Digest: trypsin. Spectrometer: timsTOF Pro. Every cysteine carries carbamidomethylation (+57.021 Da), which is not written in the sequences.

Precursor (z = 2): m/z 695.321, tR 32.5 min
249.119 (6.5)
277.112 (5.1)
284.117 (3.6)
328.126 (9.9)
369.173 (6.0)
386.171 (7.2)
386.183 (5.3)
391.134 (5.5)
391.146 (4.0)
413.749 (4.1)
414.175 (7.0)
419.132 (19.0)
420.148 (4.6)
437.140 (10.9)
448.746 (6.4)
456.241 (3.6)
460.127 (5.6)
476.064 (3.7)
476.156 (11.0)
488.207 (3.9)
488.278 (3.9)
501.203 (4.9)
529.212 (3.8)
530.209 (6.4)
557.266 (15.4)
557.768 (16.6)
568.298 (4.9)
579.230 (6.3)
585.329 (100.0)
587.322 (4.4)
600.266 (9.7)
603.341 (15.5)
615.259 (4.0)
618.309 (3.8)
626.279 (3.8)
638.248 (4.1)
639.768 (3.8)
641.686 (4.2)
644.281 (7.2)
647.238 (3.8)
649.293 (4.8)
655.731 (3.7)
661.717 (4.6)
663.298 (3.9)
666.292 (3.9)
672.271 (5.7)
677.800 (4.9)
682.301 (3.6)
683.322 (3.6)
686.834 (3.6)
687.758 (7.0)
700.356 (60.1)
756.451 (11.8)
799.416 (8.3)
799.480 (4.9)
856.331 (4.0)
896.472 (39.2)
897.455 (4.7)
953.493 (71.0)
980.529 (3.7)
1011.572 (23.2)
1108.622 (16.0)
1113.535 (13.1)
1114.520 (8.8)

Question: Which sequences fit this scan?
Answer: {"EFCGPVDPEIAR": "99%"}

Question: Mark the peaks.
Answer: 488.278 y4; 585.329 y5; 700.356 y6; 799.416 y7; 896.472 y8; 448.746 y8^2+; 953.493 y9; 1113.535 y10; 557.266 y10^2+; 277.112 b2; 437.140 b3; 568.298 y5-NH3; 683.322 y6-NH3; 419.132 b3-H2O; 476.156 b4-H2O; 672.271 b6-H2O; 249.119 a2; 369.173 GPVD internal; 414.175 CGPV internal; 557.768 y10^2+ iso1